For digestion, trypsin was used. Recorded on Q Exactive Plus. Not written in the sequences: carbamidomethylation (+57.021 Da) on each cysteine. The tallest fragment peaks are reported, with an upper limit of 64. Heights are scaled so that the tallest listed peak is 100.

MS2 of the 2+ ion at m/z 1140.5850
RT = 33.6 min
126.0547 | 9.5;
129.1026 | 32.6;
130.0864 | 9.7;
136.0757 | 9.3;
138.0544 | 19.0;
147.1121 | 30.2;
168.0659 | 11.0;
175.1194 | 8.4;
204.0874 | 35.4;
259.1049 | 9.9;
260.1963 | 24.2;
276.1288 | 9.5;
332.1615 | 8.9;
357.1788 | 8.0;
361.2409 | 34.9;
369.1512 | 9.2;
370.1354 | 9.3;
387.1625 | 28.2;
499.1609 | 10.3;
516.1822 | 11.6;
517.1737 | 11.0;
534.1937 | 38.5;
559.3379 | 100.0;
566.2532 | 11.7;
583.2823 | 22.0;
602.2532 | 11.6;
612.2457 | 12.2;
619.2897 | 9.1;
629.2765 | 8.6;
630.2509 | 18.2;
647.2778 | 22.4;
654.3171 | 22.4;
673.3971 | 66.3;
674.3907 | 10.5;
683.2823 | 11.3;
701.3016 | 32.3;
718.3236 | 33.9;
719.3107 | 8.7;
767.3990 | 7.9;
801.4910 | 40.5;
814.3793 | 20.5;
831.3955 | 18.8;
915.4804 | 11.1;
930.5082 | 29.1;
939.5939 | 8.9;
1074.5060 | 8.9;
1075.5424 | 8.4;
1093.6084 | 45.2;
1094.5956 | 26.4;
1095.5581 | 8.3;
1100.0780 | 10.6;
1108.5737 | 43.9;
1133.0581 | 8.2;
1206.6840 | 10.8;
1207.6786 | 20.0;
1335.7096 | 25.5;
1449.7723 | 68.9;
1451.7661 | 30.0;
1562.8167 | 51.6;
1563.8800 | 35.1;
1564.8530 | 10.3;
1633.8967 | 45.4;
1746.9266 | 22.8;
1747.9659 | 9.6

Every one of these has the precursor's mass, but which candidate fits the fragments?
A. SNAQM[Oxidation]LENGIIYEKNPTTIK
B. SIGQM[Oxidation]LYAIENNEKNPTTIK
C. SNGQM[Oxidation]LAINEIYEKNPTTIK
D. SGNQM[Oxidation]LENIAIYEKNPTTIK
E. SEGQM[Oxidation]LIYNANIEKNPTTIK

SNGQM[Oxidation]LAINEIYEKNPTTIK, choice C. Matching b and y ions: 10 for A, 7 for B, 20 for C, 15 for D and 7 for E.

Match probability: 99%
Peak labels:
129.10: y1-H2O
130.09: y1-NH3
136.08: Imm-Y
147.11: y1
259.10: b3
260.20: y2
332.16: int M[Oxidation]LA
357.18: int INE
361.24: y3
369.15: b4-H2O
370.14: b4-NH3
387.16: b4
516.18: b5-H2O
517.17: b5-NH3
534.19: b5
559.34: y5
583.28: b6-CH4SO
619.29: a6
629.28: b6-H2O
630.25: b6-NH3
647.28: b6
654.32: b7-CH4SO
673.40: y6
701.30: b7-NH3
718.32: b7
767.40: b8-CH4SO
801.49: y7
814.38: b8-NH3
831.40: b8
930.51: y8
1074.51: b10
1093.61: y9
1108.57: p-CH4SO 2+
1206.68: y10
1335.71: y11
1449.77: y12
1562.82: y13
1633.90: y14